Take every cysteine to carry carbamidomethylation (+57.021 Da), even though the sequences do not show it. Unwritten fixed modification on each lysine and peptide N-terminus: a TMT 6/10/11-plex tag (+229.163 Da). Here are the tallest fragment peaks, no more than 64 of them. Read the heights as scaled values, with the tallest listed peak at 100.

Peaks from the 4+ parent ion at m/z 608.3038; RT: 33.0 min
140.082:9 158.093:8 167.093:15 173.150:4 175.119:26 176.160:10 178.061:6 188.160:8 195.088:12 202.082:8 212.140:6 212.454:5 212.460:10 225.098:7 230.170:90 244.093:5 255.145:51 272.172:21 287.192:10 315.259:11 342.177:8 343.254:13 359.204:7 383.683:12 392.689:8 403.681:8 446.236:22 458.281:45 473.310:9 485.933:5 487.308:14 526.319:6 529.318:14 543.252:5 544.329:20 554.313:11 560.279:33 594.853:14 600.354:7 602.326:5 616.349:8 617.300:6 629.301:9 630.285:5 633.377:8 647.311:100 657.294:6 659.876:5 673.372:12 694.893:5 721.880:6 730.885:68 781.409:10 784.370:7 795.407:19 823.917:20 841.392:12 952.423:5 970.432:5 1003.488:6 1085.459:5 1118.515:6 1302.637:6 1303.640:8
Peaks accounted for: 175.12 y1 +R, 272.17 y2 +P, 359.20 y3 +S, 446.24 y4 +S, 560.28 y5 +N, 647.31 y6 +S, 784.37 y7 +H, 392.69 y7²⁺, 841.39 y8 +G, 970.43 y9 +E, 1085.46 y10 +D, 343.25 b1 +I, 458.28 b2 +D, 529.32 b3 +A, 616.35 b4 +S, 487.31 b5²⁺ +K, 544.33 b6²⁺ +N, 673.37 b8²⁺ +EE, 730.89 b9²⁺ +D, 795.41 b10²⁺ +E, 823.92 b11²⁺ +G, 158.09 y1-NH3, 255.15 y2-NH3, 342.18 y3-NH3, 543.25 y5-NH3, 629.30 y6-H2O, 630.29 y6-NH3, 383.68 y7-H2O²⁺, 952.42 y9-H2O, 721.88 b9-H2O²⁺, 315.26 a1, 167.09 int. GH-CO, 195.09 int. GH, 202.08 int. SN, 225.10 int. HS, 244.09 int. NE, 230.17 intact tag
Sequences that fit:
* IDASKNEEDEGHSNSSPR (secure, 99%)
Modifications: only the fixed ones; Molecular formula: C93[13C]8H162N28[15N]2O39; Theoretical neutral mass: 2429.1825 Da; Precursor mass error: +1.5 ppm; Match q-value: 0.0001; Observed mass: 2429.186 Da

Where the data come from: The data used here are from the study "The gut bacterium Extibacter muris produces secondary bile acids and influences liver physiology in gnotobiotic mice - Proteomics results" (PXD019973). The sample is from Mus musculus. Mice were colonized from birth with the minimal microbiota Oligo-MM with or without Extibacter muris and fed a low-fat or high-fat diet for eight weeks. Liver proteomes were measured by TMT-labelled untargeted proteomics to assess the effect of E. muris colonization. The sample: material: liver. Cleaved with trypsin. Instrument = Q Exactive HF.